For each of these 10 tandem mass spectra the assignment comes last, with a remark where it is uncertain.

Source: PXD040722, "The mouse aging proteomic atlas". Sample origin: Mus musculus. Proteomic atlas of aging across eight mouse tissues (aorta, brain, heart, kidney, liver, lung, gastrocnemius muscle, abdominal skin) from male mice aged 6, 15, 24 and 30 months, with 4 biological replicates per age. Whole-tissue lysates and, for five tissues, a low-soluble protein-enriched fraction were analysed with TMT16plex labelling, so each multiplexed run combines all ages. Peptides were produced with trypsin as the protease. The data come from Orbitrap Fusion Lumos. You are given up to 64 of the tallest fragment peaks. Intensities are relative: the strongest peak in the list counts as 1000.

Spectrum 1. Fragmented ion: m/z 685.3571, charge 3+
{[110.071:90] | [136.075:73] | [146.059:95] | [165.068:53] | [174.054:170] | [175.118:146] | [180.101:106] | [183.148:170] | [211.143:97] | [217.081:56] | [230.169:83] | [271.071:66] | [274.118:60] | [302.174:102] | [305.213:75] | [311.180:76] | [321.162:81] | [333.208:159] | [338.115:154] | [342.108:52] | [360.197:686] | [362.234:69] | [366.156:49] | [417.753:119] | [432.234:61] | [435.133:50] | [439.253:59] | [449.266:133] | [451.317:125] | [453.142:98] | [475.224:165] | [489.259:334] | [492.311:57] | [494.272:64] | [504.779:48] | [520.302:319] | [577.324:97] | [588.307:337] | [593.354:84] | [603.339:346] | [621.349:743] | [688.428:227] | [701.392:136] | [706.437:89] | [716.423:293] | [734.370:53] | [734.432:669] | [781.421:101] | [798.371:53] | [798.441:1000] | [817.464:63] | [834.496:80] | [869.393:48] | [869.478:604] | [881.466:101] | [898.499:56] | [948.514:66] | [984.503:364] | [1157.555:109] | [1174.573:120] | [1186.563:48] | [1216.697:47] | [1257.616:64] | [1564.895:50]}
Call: (tmtpro)-GSATLM(ox)WDAPLLDGGAR picked at isotope +3 - 95%; or (tmtpro)-GSATLMW(ox)DAPLLDGGAR picked at isotope +3 - 5%
Formula: C83[13C]7H144N22[15N]2O28S
Backbone bonds with an ion: 14 of 16
Source protein: Titin (Ttn, A2ASS6)
Location: 30252-30268
Residues the ladder does not order: G14-A16
Fragment ions for the leading candidate: y1 at 175.118, int(PL-28) at 183.148, int(PL) at 211.143, cleaved tag at 305.213, y4 at 360.197, b1 at 362.234, int(PLLD) at 439.253, b2 at 449.266, y5 at 475.224, a3 at 492.311, b3 at 520.302, y6 at 588.307, a4 at 593.354, b4-18 at 603.339, b4 at 621.349, y7 at 701.392, a5 at 706.437, b5-18 at 716.423, b5 at 734.432, y8-17 at 781.421, y8 at 798.441, b6-64 at 817.464, y9 at 869.478, b6 at 881.466, y10 at 984.503

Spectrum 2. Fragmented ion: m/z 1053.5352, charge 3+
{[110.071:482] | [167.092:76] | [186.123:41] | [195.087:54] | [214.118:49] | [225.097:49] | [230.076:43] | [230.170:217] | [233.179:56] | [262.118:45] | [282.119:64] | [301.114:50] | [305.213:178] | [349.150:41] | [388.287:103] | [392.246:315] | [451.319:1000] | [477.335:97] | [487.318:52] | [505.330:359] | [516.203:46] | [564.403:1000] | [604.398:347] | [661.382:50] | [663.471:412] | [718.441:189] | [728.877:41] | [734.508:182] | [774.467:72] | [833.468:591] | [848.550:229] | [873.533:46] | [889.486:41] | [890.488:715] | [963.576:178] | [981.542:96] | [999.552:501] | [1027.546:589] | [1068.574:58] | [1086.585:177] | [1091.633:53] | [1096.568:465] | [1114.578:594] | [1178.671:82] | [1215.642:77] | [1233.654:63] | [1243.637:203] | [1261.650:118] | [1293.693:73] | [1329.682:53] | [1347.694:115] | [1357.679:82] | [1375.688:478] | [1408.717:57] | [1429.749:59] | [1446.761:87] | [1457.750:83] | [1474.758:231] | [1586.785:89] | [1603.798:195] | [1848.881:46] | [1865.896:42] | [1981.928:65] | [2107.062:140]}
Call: (tmtpro)-SIVNN(deam)GHSFNVEFDDSQDNAVLK(tmtpro) - 99%
Formula: C125[13C]14H214N32[15N]4O47
Precursor mass error: +0.8 ppm
Backbone bonds with an ion: 22 of 22
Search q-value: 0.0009
Residues the ladder does not order: none
Fragment ions: imm H at 110.071, int(GH-28) at 167.092, int(VN-28) at 186.123, int(GH) at 195.087, int(VN) at 214.118, int(HS) at 225.097, int(NN(deam)) at 230.076, int(FN) at 262.118, int(GHS) at 282.119, int(DNA) at 301.114, cleaved tag at 305.213, int(SFN) at 349.150, b1 at 392.246, y1 at 451.319, a2 at 477.335, b2-18 at 487.318, b2 at 505.330, y2 at 564.403, b3 at 604.398, y3 at 663.471, b4 at 718.441, b11-18^2 at 728.877, y4 at 734.508, b5 at 833.468, y5 at 848.550, b6 at 890.488, y6 at 963.576, a7 at 999.552, b7 at 1027.546, a8 at 1086.585, y7 at 1091.633, b8-18 at 1096.568, b8 at 1114.578, y8 at 1178.671, a9 at 1233.654, b9-18 at 1243.637, b9 at 1261.650, y9 at 1293.693, a10 at 1347.694, b10-18 at 1357.679, b10 at 1375.688, y10 at 1408.717, a11 at 1446.761, b11 at 1474.758, b12-17 at 1586.785, b12 at 1603.798, b14-17 at 1848.881, b14 at 1865.896

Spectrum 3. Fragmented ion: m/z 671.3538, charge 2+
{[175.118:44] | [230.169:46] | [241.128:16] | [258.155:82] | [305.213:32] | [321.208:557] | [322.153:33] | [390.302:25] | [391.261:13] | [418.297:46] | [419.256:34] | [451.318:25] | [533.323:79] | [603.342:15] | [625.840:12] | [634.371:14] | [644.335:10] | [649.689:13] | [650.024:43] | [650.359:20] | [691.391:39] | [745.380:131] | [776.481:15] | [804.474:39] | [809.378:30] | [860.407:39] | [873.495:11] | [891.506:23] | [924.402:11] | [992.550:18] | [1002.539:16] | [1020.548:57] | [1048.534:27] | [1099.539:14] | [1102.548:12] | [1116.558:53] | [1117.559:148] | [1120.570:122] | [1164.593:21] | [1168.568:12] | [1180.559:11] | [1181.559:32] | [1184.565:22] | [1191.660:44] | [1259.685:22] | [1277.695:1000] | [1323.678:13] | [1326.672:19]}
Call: (tmtpro)-IDTGLSEM(ox)R - 90%
Formula: C49[13C]7H97N13[15N]2O20S
Precursor mass error: -0.0 ppm
Backbone bonds with an ion: 8 of 8
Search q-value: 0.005
Source protein: Alpha-crystallin B chain (Cryab, P23927)
Location: 61-69
Termini: one end was not made by the enzyme
Residues the ladder does not order: none
Fragment ions: y1 at 175.118, y2-64 at 258.155, cleaved tag at 305.213, y2 at 322.153, a1 at 390.302, b1 at 418.297, b2 at 533.323, b3 at 634.371, y6-64 at 644.335, b4 at 691.391, y7-64 at 745.380, a5 at 776.481, b5 at 804.474, y7 at 809.378, y8-64 at 860.407, b6-18 at 873.495, b6 at 891.506, y8 at 924.402, a7 at 992.550, b7-18 at 1002.539, b7 at 1020.548

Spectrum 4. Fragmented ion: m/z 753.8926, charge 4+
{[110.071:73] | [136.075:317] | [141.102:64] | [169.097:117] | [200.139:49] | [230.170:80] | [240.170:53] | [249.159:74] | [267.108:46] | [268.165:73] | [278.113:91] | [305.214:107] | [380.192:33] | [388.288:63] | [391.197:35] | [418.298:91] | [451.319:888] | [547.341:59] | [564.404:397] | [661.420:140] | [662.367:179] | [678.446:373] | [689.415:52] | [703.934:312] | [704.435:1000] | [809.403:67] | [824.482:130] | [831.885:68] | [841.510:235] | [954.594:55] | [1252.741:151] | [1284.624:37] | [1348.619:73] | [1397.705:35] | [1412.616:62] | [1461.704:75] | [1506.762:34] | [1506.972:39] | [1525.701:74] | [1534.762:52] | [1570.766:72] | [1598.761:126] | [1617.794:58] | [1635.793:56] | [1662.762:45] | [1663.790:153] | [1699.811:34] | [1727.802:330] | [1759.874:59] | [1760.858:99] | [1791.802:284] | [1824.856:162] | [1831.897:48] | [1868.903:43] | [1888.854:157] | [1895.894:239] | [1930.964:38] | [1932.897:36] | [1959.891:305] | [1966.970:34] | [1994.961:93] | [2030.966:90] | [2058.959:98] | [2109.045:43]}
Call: (tmtpro)-IEDM(ox)AM(diox)MTHLHEPAVLYNLK(tmtpro) - 45%; or (tmtpro)-IEDM(ox)AMM(diox)THLHEPAVLYNLK(tmtpro) - 40%; or another sequence or form - 15%
Fragment ions for the leading candidate: imm H at 110.071, imm Y at 136.075, int(PA-28) at 141.102, int(PA) at 169.097, int(HE) at 267.108, int(PAV) at 268.165, int(YN) at 278.113, cleaved tag at 305.214, int(LHE) at 380.192, int(LYN) at 391.197, b1 at 418.298, y1 at 451.319, b2 at 547.341, y2 at 564.404, y3-17 at 661.420, b3 at 662.367, y3 at 678.446, b4 at 809.403, y4-17 at 824.482, b11^2 at 831.885, y4 at 841.510, y5 at 954.594, b9-64 at 1348.619, b9 at 1412.616, b10-64 at 1461.704, b10 at 1525.701, b11-64 at 1598.761, b11 at 1662.762, b12-64 at 1727.802, b12 at 1791.802, b13-64 at 1824.856, b13 at 1888.854, b14-64 at 1895.894, b14 at 1959.891, b15-64 at 1994.961, a15 at 2030.966, b15 at 2058.959

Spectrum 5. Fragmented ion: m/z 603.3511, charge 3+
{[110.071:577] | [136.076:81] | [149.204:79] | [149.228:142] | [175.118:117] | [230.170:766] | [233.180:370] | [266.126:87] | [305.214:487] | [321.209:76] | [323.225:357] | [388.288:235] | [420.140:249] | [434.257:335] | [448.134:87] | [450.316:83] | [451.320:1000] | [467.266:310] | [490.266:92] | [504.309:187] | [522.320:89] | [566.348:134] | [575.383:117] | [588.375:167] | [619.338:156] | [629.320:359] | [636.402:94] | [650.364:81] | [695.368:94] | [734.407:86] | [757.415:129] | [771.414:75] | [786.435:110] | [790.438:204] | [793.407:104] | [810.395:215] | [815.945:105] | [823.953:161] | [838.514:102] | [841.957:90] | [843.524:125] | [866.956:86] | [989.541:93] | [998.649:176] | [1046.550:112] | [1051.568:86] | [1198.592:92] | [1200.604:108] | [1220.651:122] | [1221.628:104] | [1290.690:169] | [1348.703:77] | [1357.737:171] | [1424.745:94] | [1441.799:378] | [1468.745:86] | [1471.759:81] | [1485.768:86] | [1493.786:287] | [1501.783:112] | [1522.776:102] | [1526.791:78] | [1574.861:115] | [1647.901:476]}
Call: (tmtpro)-EAW(kyn)DK(tmtpro)DK(tmtpro) - 90%
Formula: C62[13C]21H133N13[15N]6O24
Precursor mass error: +1.0 ppm
Backbone bonds with an ion: 5 of 6
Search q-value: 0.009
Source protein: Nebulin (Neb, A0A571BF58)
Residues the ladder does not order: A2-W3
Fragment ions: cleaved tag at 305.214, b1 at 434.257, y1 at 451.320, y2 at 566.348, b3 at 695.368, b4 at 810.395, y3 at 998.649

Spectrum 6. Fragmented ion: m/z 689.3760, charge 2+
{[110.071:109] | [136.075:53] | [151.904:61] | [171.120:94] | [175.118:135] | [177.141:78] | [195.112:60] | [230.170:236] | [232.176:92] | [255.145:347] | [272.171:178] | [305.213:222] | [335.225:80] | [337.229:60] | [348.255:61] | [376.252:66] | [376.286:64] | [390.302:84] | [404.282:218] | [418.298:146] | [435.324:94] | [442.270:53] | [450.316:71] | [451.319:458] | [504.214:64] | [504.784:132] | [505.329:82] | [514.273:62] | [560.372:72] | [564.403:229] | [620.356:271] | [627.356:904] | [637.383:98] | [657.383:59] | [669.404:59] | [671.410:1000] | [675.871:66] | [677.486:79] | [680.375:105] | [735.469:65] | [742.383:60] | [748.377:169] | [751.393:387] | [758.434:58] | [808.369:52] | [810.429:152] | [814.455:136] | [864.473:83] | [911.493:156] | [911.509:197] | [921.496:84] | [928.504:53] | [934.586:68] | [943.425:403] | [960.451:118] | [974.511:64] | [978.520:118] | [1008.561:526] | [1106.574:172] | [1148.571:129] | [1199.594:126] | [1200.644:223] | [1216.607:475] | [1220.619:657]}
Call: (tmtpro)-LW(diox)DIGGQPR - 45%; or (tmtpro)-IW(diox)DIGGQPR - 45%
Fragment ions for the leading candidate: y1 at 175.118, y2-17 at 255.145, y2 at 272.171, cleaved tag at 305.213, a1 at 390.302, b1 at 418.298, y5 at 514.273, y6 at 627.356, p-18^2 at 680.375, y7 at 742.383, b3 at 751.393, b4 at 864.473, b5 at 921.496, y8-17 at 943.425, y8 at 960.451, b6 at 978.520, b7 at 1106.574

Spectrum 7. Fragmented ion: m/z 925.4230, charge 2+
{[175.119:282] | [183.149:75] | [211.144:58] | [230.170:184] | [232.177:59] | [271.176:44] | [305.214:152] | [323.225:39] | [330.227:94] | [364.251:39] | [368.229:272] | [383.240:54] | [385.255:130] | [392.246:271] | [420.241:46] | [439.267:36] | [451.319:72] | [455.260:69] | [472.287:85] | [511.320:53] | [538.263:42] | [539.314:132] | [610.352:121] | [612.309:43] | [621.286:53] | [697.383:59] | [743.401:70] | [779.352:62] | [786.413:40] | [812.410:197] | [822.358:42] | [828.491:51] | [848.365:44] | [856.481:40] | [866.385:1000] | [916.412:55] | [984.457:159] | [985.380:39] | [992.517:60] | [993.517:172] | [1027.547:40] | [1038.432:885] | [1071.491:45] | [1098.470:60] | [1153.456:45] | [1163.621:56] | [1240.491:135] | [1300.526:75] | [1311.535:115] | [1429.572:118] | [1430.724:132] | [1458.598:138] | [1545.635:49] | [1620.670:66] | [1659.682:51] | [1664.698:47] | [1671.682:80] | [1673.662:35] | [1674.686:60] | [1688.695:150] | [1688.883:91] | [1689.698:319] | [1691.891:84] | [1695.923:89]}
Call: [+304.2071]-SFASDGDSGTC[+45.9877]SPLR - 90%
Source protein: Alpha-adducin (Add1, Q9QYC0)
Location: 420-434
Fragment ions: y1 at 175.119, int(PL-28) at 183.149, int(PL) at 211.144, y2-17 at 271.176, cleaved tag at 305.214, a1 at 364.251, y3-17 at 368.229, y3 at 385.255, b1 at 392.246, y4-17 at 455.260, y4 at 472.287, a2 at 511.320, b2 at 539.314, b3 at 610.352, y5 at 621.286, b4 at 697.383, y7 at 779.352, b5 at 812.410, y8 at 866.385, p-18^2 at 916.412, b7 at 984.457, y10 at 1038.432, b8 at 1071.491, y11 at 1153.456, y12 at 1240.491, y13 at 1311.535, y14 at 1458.598

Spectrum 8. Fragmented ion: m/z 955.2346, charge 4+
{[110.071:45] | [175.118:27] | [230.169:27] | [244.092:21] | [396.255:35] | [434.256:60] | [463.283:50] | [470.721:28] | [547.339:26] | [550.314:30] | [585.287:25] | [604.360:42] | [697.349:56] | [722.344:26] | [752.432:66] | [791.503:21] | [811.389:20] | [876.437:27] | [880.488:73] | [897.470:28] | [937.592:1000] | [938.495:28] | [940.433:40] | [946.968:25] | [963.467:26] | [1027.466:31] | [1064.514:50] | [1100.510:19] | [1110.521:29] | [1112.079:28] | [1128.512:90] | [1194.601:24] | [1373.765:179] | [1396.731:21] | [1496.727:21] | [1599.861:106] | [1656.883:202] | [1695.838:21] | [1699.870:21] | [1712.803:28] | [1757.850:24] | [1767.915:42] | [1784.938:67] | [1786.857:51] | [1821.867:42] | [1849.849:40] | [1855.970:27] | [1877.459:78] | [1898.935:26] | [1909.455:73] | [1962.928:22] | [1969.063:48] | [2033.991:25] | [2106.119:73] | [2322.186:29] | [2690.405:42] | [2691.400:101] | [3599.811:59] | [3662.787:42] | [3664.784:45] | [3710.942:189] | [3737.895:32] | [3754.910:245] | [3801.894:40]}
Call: (tmtpro)-SASM(ox)NESTPTGITDHIAQGPEPNLEESPK(tmtpro)R - 99%
Formula: C148[13C]14H263N41[15N]4O58S
Precursor mass error: +0.2 ppm
Backbone bonds with an ion: 17 of 29
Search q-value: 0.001
Source protein: OCIA domain-containing protein 1 (Ociad1, Q9CRD0)
Location: 167-196
Termini: one end was not made by the enzyme
Residues the ladder does not order: S1-A2, P9-I12, T13-D14, P20-E21, P22-E26, S27-K29
Fragment ions: imm H at 110.071, y1 at 175.118, y4^2 at 396.255, b2 at 463.283, b3 at 550.314, int(PTGITD) at 585.287, b4 at 697.349, y4 at 791.503, b5 at 811.389, b6-64 at 876.437, y22^3 at 897.470, b6 at 940.433, b7-64 at 963.467, b7 at 1027.466, b8-64 at 1064.514, a8 at 1100.510, b8 at 1128.512, y9 at 1373.765, b12 at 1496.727, y11 at 1599.861, y12 at 1656.883, b14 at 1712.803, y13-17 at 1767.915, y13 at 1784.938, b15 at 1849.849, y14 at 1855.970, b16-64 at 1898.935, p^2 at 1909.455, b16 at 1962.928, y15 at 1969.063, y16 at 2106.119, y18 at 2322.186, y22 at 2690.405, y22 13C at 2691.400

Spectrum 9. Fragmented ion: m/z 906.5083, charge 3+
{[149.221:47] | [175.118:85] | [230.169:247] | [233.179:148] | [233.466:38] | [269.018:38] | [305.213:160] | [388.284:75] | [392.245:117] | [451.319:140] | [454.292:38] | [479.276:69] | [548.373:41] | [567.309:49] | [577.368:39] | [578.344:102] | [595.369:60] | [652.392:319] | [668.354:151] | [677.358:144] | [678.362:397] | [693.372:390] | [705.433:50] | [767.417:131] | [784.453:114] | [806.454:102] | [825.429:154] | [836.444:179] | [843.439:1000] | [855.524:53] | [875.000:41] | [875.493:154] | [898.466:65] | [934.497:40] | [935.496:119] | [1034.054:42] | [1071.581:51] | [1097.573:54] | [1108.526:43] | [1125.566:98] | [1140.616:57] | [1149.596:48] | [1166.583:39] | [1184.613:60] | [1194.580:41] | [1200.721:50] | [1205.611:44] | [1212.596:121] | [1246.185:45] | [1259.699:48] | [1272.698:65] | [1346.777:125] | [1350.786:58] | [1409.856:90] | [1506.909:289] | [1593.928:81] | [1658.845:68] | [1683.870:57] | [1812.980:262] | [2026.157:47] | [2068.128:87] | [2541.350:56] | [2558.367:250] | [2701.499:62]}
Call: (tmtpro)-SSVDLEWSPPLK(tmtpro)DGGSK(tmtpro) picked at isotope +3 - 90%
Formula: C103[13C]21H199N23[15N]6O37
Backbone bonds with an ion: 13 of 16
Source protein: Titin (Ttn, A2ASS6)
Location: 18224-18240
Residues the ladder does not order: P10-K12, G15-S16
Fragment ions: cleaved tag at 305.213, b1 at 392.245, y1 at 451.319, b2 at 479.276, b3 at 578.344, y3 at 595.369, y4 at 652.392, b4 at 693.372, y8^2 at 705.433, y5 at 767.417, b5 at 806.454, int(PPLK(tmtpro)D) at 855.524, b6 at 935.496, y8 at 1409.856, y9 at 1506.909, y10 at 1593.928

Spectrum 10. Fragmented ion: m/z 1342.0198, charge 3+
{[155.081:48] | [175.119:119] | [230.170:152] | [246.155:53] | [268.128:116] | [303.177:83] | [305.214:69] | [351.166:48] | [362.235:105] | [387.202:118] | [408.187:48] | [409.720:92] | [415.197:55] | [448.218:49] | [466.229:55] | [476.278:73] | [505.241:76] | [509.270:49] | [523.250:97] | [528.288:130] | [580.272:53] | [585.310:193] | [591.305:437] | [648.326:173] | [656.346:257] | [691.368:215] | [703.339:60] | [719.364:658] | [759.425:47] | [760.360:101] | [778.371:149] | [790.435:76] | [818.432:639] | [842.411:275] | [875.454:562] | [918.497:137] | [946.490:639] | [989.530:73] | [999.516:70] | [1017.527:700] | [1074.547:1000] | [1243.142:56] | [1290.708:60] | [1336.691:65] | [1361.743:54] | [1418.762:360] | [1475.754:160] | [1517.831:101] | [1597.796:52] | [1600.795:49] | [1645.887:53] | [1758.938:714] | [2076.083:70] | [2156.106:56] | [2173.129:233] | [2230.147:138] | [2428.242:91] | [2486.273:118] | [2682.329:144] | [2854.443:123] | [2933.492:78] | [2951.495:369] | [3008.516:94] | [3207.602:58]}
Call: no peptide assigned